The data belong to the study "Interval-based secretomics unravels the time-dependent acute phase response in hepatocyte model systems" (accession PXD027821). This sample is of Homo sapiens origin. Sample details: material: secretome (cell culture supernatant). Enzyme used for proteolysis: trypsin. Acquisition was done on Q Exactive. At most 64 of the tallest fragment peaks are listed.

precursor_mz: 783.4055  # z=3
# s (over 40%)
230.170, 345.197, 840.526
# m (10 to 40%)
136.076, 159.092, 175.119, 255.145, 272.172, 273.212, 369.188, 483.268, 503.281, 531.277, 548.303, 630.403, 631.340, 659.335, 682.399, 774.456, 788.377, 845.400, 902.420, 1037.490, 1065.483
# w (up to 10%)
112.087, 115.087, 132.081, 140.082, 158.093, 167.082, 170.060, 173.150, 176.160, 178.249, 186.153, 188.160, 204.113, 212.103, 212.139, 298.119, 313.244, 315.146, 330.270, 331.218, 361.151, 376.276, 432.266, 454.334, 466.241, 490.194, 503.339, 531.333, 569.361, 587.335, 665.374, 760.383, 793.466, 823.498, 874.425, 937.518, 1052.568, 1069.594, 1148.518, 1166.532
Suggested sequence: [TMT6plex]-DWQEGGYTINDK[TMT6plex]PNPR
Certainty: almost certain, 99%
Alternative assignments: none close
Calculated mass: 2347.1963 Da
Precursor mass error: -0.7 ppm
Explained intensity: 75%
Cleavages seen: 13 of 15
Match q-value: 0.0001
Source protein: Long-chain-fatty-acid--CoA ligase 4 (ACSL4, O60488)
Protein positions: 501-516
Species: Homo sapiens
Neutral mass: 2347.195 Da
Peak labels:
| m/z | ion |
|---|---|
| 112.09 | immonium R-NH3 |
| 136.08 | immonium Y |
| 158.09 | y1-NH3 |
| 159.09 | immonium W |
| 175.12 | y1 |
| 212.10 | int(PN) |
| 230.17 | whole tag |
| 255.15 | y2-NH3 |
| 272.17 | y2 |
| 315.15 | int(WQ) |
| 345.20 | b1 |
| 369.19 | y3-NH3 |
| 466.24 | y4-NH3 |
| 483.27 | y4 |
| 503.28 | a2 |
| 531.28 | b2 |
| 569.36 | int(K[TMT6plex]PN) |
| 587.34 | int(NDK[TMT6plex]) |
| 631.34 | a3 |
| 659.34 | b3 |
| 760.38 | a4 |
| 788.38 | b4 |
| 823.50 | y5-NH3 |
| 840.53 | y5 |
| 845.40 | b5 |
| 874.43 | a6 |
| 902.42 | b6 |
| 1037.49 | a7 |
| 1052.57 | y7-NH3 |
| 1065.48 | b7 |
| 1069.59 | y7 |
| 1148.52 | b8-H2O |
| 1166.53 | b8 |